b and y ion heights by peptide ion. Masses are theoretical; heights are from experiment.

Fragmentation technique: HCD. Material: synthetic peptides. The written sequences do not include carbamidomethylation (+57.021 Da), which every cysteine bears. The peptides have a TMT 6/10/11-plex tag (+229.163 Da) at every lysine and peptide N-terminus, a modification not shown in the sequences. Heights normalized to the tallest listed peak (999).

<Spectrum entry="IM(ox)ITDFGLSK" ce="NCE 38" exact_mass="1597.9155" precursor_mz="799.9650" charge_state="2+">
<mz_array>343.25 376.28 463.31 490.29 576.39 603.37 633.41 704.42 780.48 819.45 895.51 966.52 996.56 1023.54 1109.64 1136.62 1223.65 1256.68</mz_array>
<intensity_array>999 470 470 240 110 60 270 30 539 120 170 20 200 20 90 30 10 20</intensity_array>
<ion>"b1" "y1" "y2" "b2" "y3" "b3" "y4" "b4" "y5" "b5" "y6" "b6" "y7" "b7" "y8" "b8" "b9" "y9"</ion>
</Spectrum>

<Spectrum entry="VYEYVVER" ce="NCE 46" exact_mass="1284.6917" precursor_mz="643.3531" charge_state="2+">
<mz_array>175.12 304.16 329.24 403.23 492.30 502.30 621.34 665.36 784.41 794.40 883.48 957.47</mz_array>
<intensity_array>569 60 300 70 240 50 999 180 480 40 110 90</intensity_array>
<ion>"y1" "y2" "b1" "y3" "b2" "y4" "b3" "y5" "b4" "y6" "b5" "y7"</ion>
</Spectrum>

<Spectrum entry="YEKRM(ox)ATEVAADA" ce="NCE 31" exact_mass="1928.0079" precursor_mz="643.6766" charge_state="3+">
<mz_array>205.08 276.12 522.28 704.38 742.40 791.94 827.46 862.97 920.49</mz_array>
<intensity_array>999 176 59 59 235 294 529 411 176</intensity_array>
<ion>"y2" "y3" "b2" "y11²⁺" "b8²⁺" "b9²⁺" "b10²⁺" "b11²⁺" "b12²⁺"</ion>
</Spectrum>

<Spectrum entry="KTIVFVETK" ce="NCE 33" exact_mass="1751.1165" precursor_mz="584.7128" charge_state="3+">
<mz_array>294.22 344.74 353.22 376.28 401.28 426.76 450.82 477.32 524.35 573.89 587.43 606.37 638.41 688.48 688.93 705.43 801.56 852.50 900.63 951.57 1047.70 1064.66 1146.77 1165.70</mz_array>
<intensity_array>70 220 10 180 839 10 999 390 919 619 30 589 330 20 60 280 30 260 50 140 30 20 20 20</intensity_array>
<ion>"b1²⁺" "b2²⁺" "y4²⁺" "y1" "b3²⁺" "y5²⁺" "b4²⁺" "y2" "b5²⁺" "b6²⁺" "b1" "y3" "b7²⁺" "b2" "b8²⁺" "y4" "b3" "y5" "b4" "y6" "b5" "y7" "b6" "y8"</ion>
</Spectrum>

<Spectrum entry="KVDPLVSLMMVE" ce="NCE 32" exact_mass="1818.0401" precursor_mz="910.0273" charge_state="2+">
<mz_array>148.06 247.13 378.17 509.21 555.87 587.43 599.38 655.93 686.50 721.45 786.97 801.52 836.50 1011.66 1110.73 1197.76 1310.84 1441.89</mz_array>
<intensity_array>10 70 30 10 260 20 629 999 20 919 260 180 60 30 60 30 30 30</intensity_array>
<ion>"y1" "y2" "y3" "y4" "b6²⁺" "b1" "b7²⁺" "b8²⁺" "b2" "b9²⁺" "b10²⁺" "b3" "b11²⁺" "b5" "b6" "b7" "b8" "b9"</ion>
</Spectrum>

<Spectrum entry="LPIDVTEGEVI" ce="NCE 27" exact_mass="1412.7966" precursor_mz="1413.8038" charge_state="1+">
<mz_array>343.25 553.39 647.32 668.42 767.49 868.53 997.58 1054.60 1071.56 1183.64 1282.71</mz_array>
<intensity_array>609 240 40 999 569 300 629 180 440 869 949</intensity_array>
<ion>"b1" "b3" "y6" "b4" "b5" "b6" "b7" "b8" "y10" "b9" "b10"</ion>
</Spectrum>

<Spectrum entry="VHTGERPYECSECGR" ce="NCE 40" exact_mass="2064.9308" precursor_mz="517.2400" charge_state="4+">
<mz_array>175.12 196.59 232.14 233.65 284.18 303.84 312.69 329.24 336.19 377.21 390.55 392.17 433.56 455.26 466.30 503.79 521.21 567.35 579.22 585.32 608.25 649.84 657.27 721.79 729.85 750.30 753.41 768.28 773.37 800.83 897.32 1060.38 1157.44</mz_array>
<intensity_array>250 20 240 330 80 20 30 999 10 30 20 749 60 100 380 30 380 20 50 110 539 320 60 50 30 340 40 310 40 200 90 50 230</intensity_array>
<ion>"y1" "y3²⁺" "y2" "b2²⁺" "b3²⁺" "b6³⁺" "b4²⁺" "b1" "b7³⁺" "b5²⁺" "b8³⁺" "y3" "b9³⁺" "b6²⁺" "b2" "b7²⁺" "y4" "b3" "y9²⁺" "b8²⁺" "y5" "b9²⁺" "y10²⁺" "y11²⁺" "b10²⁺" "y12²⁺" "b5" "y6" "b11²⁺" "y13²⁺" "y7" "y8" "y9"</ion>
</Spectrum>

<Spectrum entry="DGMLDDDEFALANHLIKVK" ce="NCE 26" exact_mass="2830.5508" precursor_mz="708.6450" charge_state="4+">
<mz_array>399.28 473.35 498.67 522.35 529.89 571.37 598.42 614.39 655.44 690.96 747.50 783.02 887.40 1120.47</mz_array>
<intensity_array>200 400 200 200 400 400 400 200 799 999 599 599 200 400</intensity_array>
<ion>"y6³⁺" "y4²⁺" "y9³⁺" "y10³⁺" "y5²⁺" "y11³⁺" "y6²⁺" "y12³⁺" "y7²⁺" "y8²⁺" "y9²⁺" "y10²⁺" "b14²⁺" "b8"</ion>
</Spectrum>

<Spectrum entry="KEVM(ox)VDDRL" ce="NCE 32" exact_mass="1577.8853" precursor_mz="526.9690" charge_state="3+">
<mz_array>132.10 288.20 294.22 358.74 403.23 408.27 481.79 518.26 531.33 588.84 617.33 646.35</mz_array>
<intensity_array>30 363 61 212 999 151 91 30 61 757 30 151</intensity_array>
<ion>"y1" "y2" "b1²⁺" "b2²⁺" "y3" "b3²⁺" "b4²⁺" "y4" "b5²⁺" "b6²⁺" "y5" "b7²⁺"</ion>
</Spectrum>

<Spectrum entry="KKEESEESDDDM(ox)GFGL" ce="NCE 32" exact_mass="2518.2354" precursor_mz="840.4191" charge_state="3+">
<mz_array>132.10 189.12 336.19 393.21 537.37 540.25 587.43 601.89 709.93 774.45 817.96 875.48 932.99 990.50 1064.02 1092.53 1166.07 1194.58</mz_array>
<intensity_array>74 210 74 25 37 25 25 123 86 259 62 333 382 999 197 580 37 49</intensity_array>
<ion>"y1" "y2" "y3" "y4" "b3²⁺" "y5" "b1" "b4²⁺" "b6²⁺" "b7²⁺" "b8²⁺" "b9²⁺" "b10²⁺" "b11²⁺" "b12²⁺" "b13²⁺" "b14²⁺" "b15²⁺"</ion>
</Spectrum>